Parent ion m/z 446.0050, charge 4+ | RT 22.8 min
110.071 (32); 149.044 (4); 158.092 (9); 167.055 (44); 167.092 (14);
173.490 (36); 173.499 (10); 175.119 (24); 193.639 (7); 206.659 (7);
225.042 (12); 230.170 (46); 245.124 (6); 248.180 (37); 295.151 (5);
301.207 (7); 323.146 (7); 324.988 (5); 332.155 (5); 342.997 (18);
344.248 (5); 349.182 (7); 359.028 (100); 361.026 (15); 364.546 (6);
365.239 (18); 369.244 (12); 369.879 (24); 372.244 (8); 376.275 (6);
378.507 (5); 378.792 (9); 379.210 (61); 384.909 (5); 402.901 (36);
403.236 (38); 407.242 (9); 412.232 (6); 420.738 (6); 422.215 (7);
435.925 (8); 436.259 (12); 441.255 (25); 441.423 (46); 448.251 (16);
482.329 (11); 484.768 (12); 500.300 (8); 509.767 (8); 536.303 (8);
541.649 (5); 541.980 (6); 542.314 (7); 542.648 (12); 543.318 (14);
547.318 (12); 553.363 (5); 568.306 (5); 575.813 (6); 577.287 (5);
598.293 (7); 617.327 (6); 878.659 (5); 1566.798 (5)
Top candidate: [+229.1629]-RLAQDGAH[+57.0215]VVVSSR
Confidence in the match: good, 90%
Next best: none
Modifications: a TMT 6/10/11-plex tag on the N-terminus and carbamidomethylation on H8 | Share of listed intensity explained: 31% | Bond coverage: 8 of 13 | Precursor neutral mass: 1779.991 Da | Stretches of unproven order: L2-D5, G6-A7
Interpreted peaks: 110.071 immonium H, 158.092 y1-NH3, 175.119 y1, 193.639 b1^2, 230.170 intact tag, 245.124 y2-NH3, 323.146 internal GAH[+57.0215], 332.155 y3-NH3, 349.182 y3, 379.210 b8^3, 407.242 b5^2, 412.232 b9^3, 420.738 y7^2, 422.215 internal GAH[+57.0215]V, 448.251 y4, 482.329 b2-NH3, 484.768 y9^2, 536.303 b13^3, 547.318 y5, 553.363 b3-NH3, 568.306 b8^2

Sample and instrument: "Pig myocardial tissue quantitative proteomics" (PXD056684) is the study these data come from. Taxon: Sus scrofa domesticus. Proteins were subjected to digestion with trypsin. The fragmentation method was HCD, and the measurements were made on Orbitrap Fusion.